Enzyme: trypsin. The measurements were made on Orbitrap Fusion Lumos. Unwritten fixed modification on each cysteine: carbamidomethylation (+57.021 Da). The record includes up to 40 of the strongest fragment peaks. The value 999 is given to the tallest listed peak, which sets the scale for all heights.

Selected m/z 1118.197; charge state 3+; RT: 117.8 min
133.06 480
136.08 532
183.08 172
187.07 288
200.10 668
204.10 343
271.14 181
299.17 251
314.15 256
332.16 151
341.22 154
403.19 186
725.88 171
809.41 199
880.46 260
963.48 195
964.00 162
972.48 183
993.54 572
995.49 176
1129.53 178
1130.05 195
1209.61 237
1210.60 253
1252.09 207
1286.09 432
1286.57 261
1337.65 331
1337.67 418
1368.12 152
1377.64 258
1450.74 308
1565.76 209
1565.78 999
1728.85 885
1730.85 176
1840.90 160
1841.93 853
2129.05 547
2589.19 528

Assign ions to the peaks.
mz,ion
133.06,y(1)
136.08,Y immonium
187.07,y(2)-NH3
200.10,int. AQ
204.10,y(2)
271.14,int. AQA
299.17,int. VAQ
314.15,y(3)-H2O
332.16,y(3)
403.19,y(4)
725.88,b(13)++
809.41,b(7)
880.46,b(8)
963.48,b(17)-NH3++
993.54,b(9)
1129.53,b(20)++
1209.61,b(11)
1286.09,b(23)-H2O++
1286.57,b(23)-NH3++
1337.67,b(12)
1368.12,b(24)-NH3++
1450.74,b(13)
1565.78,b(14)
1728.85,b(15)
1841.93,b(16)
2129.05,b(19)
2589.19,b(23)

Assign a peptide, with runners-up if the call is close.
1. KVDLDTHAITDQIDYLTADEEDSYVVAQAN	confident

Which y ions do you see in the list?
y1, y2, y3 and y4.

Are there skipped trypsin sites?
Number missed: 1, directly after K1.